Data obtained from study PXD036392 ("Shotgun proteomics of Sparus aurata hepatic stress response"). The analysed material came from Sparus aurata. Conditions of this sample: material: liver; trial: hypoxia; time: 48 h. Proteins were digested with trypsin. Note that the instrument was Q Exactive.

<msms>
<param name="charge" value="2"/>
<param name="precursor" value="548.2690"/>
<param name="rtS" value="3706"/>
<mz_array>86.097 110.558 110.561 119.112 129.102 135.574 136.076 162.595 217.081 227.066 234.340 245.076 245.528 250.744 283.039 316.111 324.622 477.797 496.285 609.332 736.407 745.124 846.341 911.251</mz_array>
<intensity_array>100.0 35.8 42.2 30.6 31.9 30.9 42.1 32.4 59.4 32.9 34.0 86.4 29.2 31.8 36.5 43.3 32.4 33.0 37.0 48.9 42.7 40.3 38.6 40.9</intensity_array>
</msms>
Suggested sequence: EDELLASYR, good, 90%
Molecular formula: C47H74N12O18; Matched intensity: 36%; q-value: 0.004; Taxon: Sparus aurata; Measured neutral mass: 1094.523 Da
Peak annotations: 86.097 is immonium L/I, 245.076 is b2, 217.081 is a2, 609.332 is y5, 136.076 is immonium Y, 227.066 is b2-18